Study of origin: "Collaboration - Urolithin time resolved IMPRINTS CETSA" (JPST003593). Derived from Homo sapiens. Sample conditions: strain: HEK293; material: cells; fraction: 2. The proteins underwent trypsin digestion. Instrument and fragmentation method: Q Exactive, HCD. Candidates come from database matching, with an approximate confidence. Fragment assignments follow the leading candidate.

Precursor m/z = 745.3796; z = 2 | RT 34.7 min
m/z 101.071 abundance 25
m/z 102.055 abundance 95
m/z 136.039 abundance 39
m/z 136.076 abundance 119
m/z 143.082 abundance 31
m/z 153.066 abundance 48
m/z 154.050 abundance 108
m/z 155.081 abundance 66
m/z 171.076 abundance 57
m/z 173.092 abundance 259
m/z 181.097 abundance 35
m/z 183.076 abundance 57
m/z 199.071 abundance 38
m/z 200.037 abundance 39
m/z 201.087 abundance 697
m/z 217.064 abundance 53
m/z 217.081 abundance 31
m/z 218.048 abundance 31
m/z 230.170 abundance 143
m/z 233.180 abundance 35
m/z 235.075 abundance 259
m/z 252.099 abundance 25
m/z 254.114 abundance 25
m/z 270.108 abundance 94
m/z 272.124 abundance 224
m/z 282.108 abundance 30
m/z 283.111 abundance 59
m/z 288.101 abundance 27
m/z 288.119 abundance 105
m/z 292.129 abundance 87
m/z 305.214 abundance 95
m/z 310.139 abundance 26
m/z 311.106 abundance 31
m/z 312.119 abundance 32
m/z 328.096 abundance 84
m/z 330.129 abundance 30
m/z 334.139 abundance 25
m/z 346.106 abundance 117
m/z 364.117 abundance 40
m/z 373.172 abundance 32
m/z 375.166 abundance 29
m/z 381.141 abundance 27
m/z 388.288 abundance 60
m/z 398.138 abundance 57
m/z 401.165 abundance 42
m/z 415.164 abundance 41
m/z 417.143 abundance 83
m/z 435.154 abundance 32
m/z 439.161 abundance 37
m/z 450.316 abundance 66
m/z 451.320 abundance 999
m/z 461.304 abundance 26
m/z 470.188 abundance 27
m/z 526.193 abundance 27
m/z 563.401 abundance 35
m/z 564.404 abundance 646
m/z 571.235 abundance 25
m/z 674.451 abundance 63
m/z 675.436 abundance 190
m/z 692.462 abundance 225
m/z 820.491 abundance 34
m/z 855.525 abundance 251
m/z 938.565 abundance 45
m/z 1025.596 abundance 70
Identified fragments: 451.320 = y1, 201.087 = b2, 564.404 = y2, 173.092 = a2, 235.075 = int. SM(+15.99), 855.525 = y4, 692.462 = y3, 272.124 = b3, 675.436 = y3-17, 136.076 = Y immonium, 346.106 = int. ESM(+15.99)-18, 288.119 = int. AES, 305.214 = intact tag, 102.055 = E immonium, 270.108 = int. AES-18, 292.129 = int. YQ, 1025.596 = y6-64, 674.451 = y3-18, 283.111 = int. M(+15.99)Y-28, 398.138 = int. SM(+15.99)Y, 183.076 = b2-18, 217.064 = int. SM(+15.99)-18, 938.565 = y5-64, 401.165 = b4, 364.117 = int. ESM(+15.99), 199.071 = int. ES-18, 439.161 = int. M(+15.99)YQ, 435.154 = int. AESM(+15.99), 312.119 = int. EAE-18, 373.172 = a4, 311.106 = int. M(+15.99)Y, 217.081 = int. ES, 330.129 = int. EAE, 526.193 = int. SM(+15.99)YQ, 470.188 = b5-18, 571.235 = b6-64, 101.071 = Q immonium, 254.114 = b3-18
Proposed sequence: AEAESM(+15.99)YQIK(+304.21) [0.99]
Modified residues: oxidation on M6 and a TMTpro tag on K10
Formula: C58[13C]7H105N13[15N]2O22S
Calculated mass: 1488.7455 Da
Error: -0.6 ppm
Share of listed intensity explained: 81%
Cleavages seen: 7 of 9
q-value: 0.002
Source protein: Keratin, type II cytoskeletal 8 (KRT8, P05787)
Protein's organism: Homo sapiens
Residues the ladder does not order: A1-E2, S5-M6